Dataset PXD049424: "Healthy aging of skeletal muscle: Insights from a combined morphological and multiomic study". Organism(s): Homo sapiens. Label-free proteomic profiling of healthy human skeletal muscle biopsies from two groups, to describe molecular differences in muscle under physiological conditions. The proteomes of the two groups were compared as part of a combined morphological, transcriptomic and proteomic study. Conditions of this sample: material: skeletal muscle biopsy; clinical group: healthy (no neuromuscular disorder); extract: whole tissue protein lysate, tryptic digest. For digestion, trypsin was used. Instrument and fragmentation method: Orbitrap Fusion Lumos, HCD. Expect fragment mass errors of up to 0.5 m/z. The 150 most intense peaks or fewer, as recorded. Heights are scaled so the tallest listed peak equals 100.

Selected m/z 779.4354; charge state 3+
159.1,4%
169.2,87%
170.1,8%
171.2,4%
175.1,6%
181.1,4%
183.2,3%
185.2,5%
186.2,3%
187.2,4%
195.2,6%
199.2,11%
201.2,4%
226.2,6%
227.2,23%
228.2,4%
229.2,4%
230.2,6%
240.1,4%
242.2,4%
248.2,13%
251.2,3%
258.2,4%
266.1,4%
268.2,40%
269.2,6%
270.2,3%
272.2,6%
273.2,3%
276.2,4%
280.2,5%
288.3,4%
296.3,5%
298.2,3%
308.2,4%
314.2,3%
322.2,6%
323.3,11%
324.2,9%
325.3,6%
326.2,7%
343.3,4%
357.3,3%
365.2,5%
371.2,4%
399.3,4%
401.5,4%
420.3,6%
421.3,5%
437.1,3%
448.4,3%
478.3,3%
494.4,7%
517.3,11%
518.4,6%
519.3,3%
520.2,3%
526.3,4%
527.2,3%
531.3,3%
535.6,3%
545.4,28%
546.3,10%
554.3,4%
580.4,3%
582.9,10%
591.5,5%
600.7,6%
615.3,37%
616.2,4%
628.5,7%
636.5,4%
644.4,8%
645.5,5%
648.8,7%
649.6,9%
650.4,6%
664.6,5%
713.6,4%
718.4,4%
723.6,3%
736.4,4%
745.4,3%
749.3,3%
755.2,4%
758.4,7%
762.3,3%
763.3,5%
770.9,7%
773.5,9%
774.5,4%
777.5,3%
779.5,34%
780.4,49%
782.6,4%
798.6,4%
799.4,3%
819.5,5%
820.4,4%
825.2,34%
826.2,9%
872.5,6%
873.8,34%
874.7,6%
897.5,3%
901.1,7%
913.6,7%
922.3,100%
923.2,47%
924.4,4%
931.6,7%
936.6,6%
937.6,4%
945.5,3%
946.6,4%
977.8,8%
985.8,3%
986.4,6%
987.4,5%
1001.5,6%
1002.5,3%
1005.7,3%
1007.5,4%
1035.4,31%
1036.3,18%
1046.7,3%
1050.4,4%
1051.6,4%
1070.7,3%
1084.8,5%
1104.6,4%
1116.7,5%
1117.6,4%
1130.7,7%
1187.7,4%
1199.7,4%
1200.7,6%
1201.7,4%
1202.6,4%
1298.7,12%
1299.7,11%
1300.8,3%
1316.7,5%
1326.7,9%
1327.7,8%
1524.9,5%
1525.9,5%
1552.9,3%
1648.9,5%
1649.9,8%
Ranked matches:
#1 PAVPEPPPPKPVEEVEVPTVTK (confidence 99%)
PTMs: none
Monoisotopic mass: 2335.2675 Da
Error: +7.2 ppm
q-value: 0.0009
Source protein: Titin (TTN, Q8WZ42)
Position in protein: 11902-11923
Observed mass: 2335.284 Da
Order not fixed by the main ion series: P1-A2, P8-K10, P11-V12, T19-V20, T21-K22
Fragment annotation: 922.3 y17++; 169.2 b2; 268.2 b3; 615.3 y11++ or y17+++; 825.2 y15++; 873.8 y16++; 1035.4 y19++; 545.4 y5; 248.2 y2; 546.3 y5 iso1; 582.9 y16+++; 1326.7 y12; 773.5 y7; 1327.7 y12 iso1; 644.4 y6; 494.4 b5; 1130.7 y10; 230.2 y2-H2O; 872.5 y8; 1001.5 y9; 365.2 b4; 1648.9 y15; 591.5 b6; 774.5 y7 iso1; 1002.5 y9 iso1; 448.4 y4